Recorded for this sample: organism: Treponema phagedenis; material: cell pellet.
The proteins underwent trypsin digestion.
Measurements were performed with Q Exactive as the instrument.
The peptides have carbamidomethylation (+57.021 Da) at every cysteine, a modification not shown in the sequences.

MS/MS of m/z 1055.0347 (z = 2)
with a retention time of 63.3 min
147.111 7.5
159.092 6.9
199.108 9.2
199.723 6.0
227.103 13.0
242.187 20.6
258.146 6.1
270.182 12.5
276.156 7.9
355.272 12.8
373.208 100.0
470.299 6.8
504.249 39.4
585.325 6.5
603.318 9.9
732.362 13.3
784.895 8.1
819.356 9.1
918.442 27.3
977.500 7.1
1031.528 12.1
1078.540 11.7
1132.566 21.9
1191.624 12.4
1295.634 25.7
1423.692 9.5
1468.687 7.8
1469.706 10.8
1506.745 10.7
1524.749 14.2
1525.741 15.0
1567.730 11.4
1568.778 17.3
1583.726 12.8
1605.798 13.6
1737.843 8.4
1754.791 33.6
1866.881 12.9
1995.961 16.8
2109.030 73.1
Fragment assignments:
147.111  y(1)+ +K
276.156  y(2)+ +E
373.208  y(3)+ +P
504.249  y(4)+ +M
603.318  y(5)+ +V
732.362  y(6)+ +E
918.442  y(7)+ +W
1031.528  y(8)+ +L
1132.566  y(9)+ +T
1295.634  y(10)+ +Y
1423.692  y(11)+ +Q
1524.749  y(12)+ +T
1754.791  y(14)+ +DD
1995.961  y(16)+ +KI
242.187  b(2)+ +IK
355.272  b(3)+ +I
470.299  b(4)+ +D
585.325  b(5)+ +D
977.500  b(8)+ +TQY
1078.540  b(9)+ +T
1191.624  b(10)+ +L
1506.745  b(12)+ +WE
1605.798  b(13)+ +V
258.146  y(2)-H2O+
199.108  internal-PE-CO
227.103  internal-PE
159.092  W immonium
1525.741  y(12)+ iso1
Possible peptides:
1. IKIDDTQYTLWEVMPEK [0.99]
Calculated monoisotopic mass: 2108.0500 Da
Mass error: +2.3 ppm
Explained intensity: 72%
Cleavages seen: 16 of 16
Source protein: Flagellar motor switch protein FliN (fliN, A0A0B7H0B5)
Measured neutral mass: 2108.055 Da